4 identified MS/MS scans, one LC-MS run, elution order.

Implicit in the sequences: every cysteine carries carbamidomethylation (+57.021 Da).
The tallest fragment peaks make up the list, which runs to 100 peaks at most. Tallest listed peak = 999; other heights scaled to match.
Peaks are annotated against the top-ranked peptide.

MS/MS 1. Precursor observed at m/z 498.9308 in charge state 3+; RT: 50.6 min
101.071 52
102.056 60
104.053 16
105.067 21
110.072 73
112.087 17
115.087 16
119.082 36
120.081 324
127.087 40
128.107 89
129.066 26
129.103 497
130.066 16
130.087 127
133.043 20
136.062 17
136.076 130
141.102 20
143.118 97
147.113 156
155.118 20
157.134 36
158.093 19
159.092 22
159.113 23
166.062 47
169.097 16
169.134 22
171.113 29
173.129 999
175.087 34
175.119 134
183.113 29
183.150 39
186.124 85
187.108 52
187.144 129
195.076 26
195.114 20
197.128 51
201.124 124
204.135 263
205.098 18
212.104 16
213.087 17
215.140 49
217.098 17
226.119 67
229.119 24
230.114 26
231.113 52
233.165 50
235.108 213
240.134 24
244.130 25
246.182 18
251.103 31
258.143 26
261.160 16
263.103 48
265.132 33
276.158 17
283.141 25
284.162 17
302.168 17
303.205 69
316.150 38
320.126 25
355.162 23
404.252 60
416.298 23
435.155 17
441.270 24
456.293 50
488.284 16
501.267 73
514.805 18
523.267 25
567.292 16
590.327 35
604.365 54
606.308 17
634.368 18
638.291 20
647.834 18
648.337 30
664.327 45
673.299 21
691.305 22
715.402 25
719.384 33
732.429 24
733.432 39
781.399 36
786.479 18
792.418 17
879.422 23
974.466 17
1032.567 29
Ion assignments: 147.11 y1; 204.14 y2; 303.21 y3; 404.25 y4; 604.37 y6; 732.43 y7; 488.28 y9^2; 1032.57 y10; 590.33 y11^2; 647.83 y12^2; 201.12 b2; 316.15 b3; 129.10 y1-H2O; 130.09 y1-NH3; 186.12 y2-H2O; 187.11 y2-NH3; 715.40 y7-NH3; 183.11 b2-H2O; 173.13 a2; 187.14 internal-LT-CO; 197.13 internal-LT-H2O; 205.10 internal-FG; 215.14 internal-LT; 229.12 internal-ID; 235.11 internal-DF-CO; 240.13 internal-TVG-H2O; 244.13 internal-DK; 258.14 internal-TVG; 263.10 internal-DF; 320.13 internal-DFG; 435.16 internal-DFGD; 101.07 Imm-Q; 120.08 Imm-F
Rank 1: SIDFGDKQSLTVGK (very high)

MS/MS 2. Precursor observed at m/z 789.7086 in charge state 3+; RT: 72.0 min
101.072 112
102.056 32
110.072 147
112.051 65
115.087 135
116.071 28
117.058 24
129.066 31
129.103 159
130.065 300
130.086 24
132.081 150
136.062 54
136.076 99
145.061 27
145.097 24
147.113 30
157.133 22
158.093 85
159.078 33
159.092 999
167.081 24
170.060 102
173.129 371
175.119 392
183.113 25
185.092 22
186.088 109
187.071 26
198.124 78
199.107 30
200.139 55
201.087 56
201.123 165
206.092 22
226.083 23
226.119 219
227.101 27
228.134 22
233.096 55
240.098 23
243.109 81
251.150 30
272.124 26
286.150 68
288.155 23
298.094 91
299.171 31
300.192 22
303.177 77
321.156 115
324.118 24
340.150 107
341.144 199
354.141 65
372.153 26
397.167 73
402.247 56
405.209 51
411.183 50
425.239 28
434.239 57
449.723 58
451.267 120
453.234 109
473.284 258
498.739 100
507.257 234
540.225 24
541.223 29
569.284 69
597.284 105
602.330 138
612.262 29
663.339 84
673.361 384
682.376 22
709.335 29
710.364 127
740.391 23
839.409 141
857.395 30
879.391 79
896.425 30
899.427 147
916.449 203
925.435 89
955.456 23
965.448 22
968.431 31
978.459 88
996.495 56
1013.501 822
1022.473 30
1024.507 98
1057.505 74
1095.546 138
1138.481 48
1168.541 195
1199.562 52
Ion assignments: 175.12 y1; 303.18 y2; 402.25 y3; 473.28 y4; 602.33 y5; 673.36 y6; 916.45 y8; 1013.50 y9; 507.26 y9^2; 201.12 b2; 300.19 b3; 597.28 b5; 710.36 b6; 839.41 b7; 896.43 b8; 1168.54 b11; 158.09 y1-NH3; 286.15 y2-NH3; 899.43 y8-NH3; 449.72 y8-H2O^2; 498.74 y9-NH3^2; 183.11 b2-H2O; 965.45 b9-H2O; 1022.47 b10-H2O; 173.13 a2; 569.28 a5; 682.38 a6; 145.06 internal-GS; 159.08 internal-EG-CO; 186.09 internal-GQ; 187.07 internal-EG; 198.12 internal-PQ-CO; 200.14 internal-VQ-CO; 201.09 internal-AE; 226.12 internal-PQ; 228.13 internal-VQ; 251.15 internal-HL; 272.12 internal-AEA; 298.09 internal-CH; 299.17 internal-AVQ; 341.14 internal-PQD; 397.17 internal-VCH; 411.18 internal-CHL; 540.23 internal-CHLE; 541.22 internal-PQDAE; 612.26 internal-PQDAEA; 101.07 Imm-Q; 102.06 Imm-E; 110.07 Imm-H; 159.09 Imm-W
Rank 1: TVVCHLEGSGQWPQDAEAVQR (very high)

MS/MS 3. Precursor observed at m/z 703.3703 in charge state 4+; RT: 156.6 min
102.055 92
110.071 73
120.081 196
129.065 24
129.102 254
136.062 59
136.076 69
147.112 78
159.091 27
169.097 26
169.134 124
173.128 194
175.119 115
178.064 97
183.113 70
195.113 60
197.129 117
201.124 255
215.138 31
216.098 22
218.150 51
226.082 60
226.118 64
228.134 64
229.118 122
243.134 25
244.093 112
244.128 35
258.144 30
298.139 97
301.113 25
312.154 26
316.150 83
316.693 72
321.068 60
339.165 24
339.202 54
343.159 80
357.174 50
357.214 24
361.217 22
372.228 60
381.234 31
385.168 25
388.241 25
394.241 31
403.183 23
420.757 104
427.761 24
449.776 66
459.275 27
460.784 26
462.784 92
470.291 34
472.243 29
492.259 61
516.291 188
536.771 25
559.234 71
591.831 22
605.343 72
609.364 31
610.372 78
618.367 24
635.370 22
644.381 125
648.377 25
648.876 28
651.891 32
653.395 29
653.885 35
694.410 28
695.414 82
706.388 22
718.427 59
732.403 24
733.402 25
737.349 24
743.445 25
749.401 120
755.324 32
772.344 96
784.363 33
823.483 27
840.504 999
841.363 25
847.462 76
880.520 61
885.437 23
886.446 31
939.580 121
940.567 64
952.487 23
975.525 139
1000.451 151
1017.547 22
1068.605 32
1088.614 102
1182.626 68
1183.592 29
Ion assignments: 516.29 y5; 644.38 y6; 372.23 y7^2; 840.50 y8; 420.76 y8^2; 939.58 y9; 470.29 y9^2; 1068.61 y10; 591.83 y11^2; 648.38 y12^2; 749.40 y14^2; 244.13 b2; 357.21 b3; 472.24 b4; 772.34 b7; 885.44 b8; 1000.45 b9; 823.48 y8-NH3; 226.12 b2-H2O; 339.20 b3-H2O; 755.32 b7-NH3; 298.14 internal-DLS-H2O; 301.11 internal-GNE; 316.15 internal-DLS; 339.17 internal-NEL-H2O; 343.16 internal-DLN; 357.17 internal-NEL; 102.06 Imm-E; 648.88 y12^2 isotope
Rank 1: DKLDGNELDLSLSDLNEVPVKELAAL (high)

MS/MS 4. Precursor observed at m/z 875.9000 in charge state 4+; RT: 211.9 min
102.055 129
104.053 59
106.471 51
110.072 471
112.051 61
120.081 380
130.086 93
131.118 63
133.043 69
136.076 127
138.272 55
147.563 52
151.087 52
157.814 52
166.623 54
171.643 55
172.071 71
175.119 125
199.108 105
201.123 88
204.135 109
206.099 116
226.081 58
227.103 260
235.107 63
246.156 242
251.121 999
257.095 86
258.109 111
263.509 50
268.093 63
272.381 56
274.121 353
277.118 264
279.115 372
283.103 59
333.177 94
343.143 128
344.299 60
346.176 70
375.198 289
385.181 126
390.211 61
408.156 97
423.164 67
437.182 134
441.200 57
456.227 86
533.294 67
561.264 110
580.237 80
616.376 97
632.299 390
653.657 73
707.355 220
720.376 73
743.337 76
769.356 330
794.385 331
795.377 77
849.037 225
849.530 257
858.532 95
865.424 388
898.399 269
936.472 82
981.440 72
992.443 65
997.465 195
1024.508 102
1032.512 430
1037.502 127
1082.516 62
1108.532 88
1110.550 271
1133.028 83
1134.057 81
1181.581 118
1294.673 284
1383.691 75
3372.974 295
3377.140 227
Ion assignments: 175.12 y1; 246.16 y2; 375.20 y3; 561.26 y5; 632.30 y6; 769.36 y7; 385.18 y7^2; 898.40 y8; 997.47 y9; 1110.55 y10; 1181.58 y11; 1294.67 y12; 1024.51 y19^2; 279.12 b2; 408.16 b3; 251.12 a2; 172.07 internal-GN; 199.11 internal-EP-CO; 201.12 internal-SL; 227.10 internal-EP; 258.11 internal-AAD; 277.12 internal-FE; 102.06 Imm-E; 104.05 Imm-M; 110.07 Imm-H; 120.08 Imm-F; 133.04 Imm-C(cam)
Rank 1: MFEPEGNACSLTDSTAEEHVLALVEHAADEAR at M+1 (high)

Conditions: Taxon: Homo sapiens. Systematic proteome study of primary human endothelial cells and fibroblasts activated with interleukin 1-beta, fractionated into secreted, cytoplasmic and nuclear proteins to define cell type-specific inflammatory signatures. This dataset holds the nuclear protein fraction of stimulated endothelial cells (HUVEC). Recorded for this sample: strain: HUVEC (primary human umbilical vein endothelial cells); material: endothelial cells; treatment: interleukin 1-beta; extract: nuclear protein fraction; method: label-free DDA, Q Exactive. The fragmentation method was HCD.